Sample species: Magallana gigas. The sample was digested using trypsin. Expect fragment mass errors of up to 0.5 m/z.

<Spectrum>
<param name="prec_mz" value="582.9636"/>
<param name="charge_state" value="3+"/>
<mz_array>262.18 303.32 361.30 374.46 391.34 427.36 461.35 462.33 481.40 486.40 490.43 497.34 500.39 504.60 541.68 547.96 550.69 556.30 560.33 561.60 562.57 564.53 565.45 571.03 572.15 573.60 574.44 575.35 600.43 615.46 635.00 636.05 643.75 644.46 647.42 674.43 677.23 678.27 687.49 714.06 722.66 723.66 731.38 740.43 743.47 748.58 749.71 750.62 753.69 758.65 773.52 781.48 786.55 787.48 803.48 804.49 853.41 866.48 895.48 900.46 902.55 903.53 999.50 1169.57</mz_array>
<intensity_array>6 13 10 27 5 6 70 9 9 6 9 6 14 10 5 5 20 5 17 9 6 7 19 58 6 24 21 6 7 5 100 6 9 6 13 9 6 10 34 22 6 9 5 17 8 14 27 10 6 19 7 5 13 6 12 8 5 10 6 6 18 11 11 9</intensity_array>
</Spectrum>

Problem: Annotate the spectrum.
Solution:
y3: 303.32
y4: 374.46
y5: 461.35
y6: 560.33
y7: 647.42
y8: 748.58
y11 2+: 481.40
b6: 600.43
b7: 786.55
b9: 900.46
b10: 999.50
b10 2+: 500.39
b14 2+: 687.49
b16 2+: 758.65
y8-NH3: 731.38
y12-H2O 2+: 565.45
b12-H2O: 1169.57
b13-H2O 2+: 635.00
b15-H2O 2+: 714.06
b16-H2O 2+: 749.71
y5 isotope: 462.33
b7 isotope: 787.48

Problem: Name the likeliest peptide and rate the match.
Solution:
  VGSDQLWGGVTSVSAAGR (99%)

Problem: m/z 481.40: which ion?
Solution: What appears at m/z 481.40 is y11 2+, namely the last 11 residues (GGVTSVSAAGR), charge 2+.

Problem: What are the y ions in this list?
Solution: y3, y4, y5, y6, y7, y8 and y11.

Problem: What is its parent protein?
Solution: 28S ribosomal protein S5, mitochondrial (CGI_10003840, K1PCF3), residues 932 to 949 (other genes whose proteins hold it: 1).